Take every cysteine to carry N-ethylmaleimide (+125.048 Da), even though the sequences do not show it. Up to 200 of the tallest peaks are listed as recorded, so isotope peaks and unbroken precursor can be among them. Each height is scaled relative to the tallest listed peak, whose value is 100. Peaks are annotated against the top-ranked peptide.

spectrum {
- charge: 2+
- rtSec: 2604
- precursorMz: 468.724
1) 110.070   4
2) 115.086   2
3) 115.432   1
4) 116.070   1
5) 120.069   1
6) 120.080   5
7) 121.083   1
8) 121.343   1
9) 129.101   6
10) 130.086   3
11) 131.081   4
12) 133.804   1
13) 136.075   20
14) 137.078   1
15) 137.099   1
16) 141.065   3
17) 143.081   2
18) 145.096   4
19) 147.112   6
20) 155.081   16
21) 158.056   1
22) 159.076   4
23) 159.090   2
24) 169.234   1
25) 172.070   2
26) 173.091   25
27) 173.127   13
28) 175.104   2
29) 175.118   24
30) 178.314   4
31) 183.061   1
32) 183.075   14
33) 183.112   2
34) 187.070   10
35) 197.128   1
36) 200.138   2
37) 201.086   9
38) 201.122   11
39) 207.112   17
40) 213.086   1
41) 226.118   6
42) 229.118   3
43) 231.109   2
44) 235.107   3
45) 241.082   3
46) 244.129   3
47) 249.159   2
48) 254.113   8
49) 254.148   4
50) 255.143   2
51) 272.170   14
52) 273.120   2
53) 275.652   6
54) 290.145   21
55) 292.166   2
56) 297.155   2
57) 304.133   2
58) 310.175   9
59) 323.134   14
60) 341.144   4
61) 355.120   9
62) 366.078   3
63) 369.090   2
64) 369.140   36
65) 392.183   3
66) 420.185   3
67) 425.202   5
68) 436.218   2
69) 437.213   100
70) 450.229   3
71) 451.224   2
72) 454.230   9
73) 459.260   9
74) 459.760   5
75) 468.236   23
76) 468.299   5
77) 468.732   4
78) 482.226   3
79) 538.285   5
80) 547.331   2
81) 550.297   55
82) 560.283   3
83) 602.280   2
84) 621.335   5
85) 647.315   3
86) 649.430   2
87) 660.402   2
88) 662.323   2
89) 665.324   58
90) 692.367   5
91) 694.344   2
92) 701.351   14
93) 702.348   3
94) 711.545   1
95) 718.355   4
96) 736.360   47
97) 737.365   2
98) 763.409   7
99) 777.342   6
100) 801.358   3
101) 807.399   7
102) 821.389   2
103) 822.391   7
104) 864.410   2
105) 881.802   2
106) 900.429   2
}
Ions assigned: 115.086 is internal AA-CO, 120.080 is F immonium, 121.083 is F immonium isotope, 143.081 is internal AA, 159.076 is internal AD-CO, 173.091 is a2+, 175.118 is y1+, 183.075 is b2-H2O+, 187.070 is internal AD, 201.086 is b2+, 201.122 is internal DI-CO, 229.118 is internal DI, 244.129 is a3+, 254.113 is b3-H2O+, 273.120 is y2-NH3+, 275.652 is y4++, 290.145 is y2+, 369.140 is b4-H2O+, 420.185 is y3-NH3+, 437.213 is y3+, 482.226 is b5-H2O+, 550.297 is y4+, 665.324 is y5+, 718.355 is y6-H2O+, 736.360 is y6+, 737.365 is y6+ isotope, 807.399 is y7+
Best candidate: EAADIFDR, probability 99%
Monoisotopic mass: 935.4349 Da
Intensity explained: 56%
Bond coverage: 7 of 7
Observed mass: 935.433 Da
Order taken from the database: none

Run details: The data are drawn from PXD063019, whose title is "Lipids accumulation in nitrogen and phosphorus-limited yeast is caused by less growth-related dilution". Organisms in this study: Yarrowia lipolytica and Rhodotorula toruloides. The sample: strain: IFO0880; material: cells; method: label-free data-dependent acquisition, Orbitrap Fusion Lumos. For digestion, trypsin was used. Precursor fragmentation: HCD.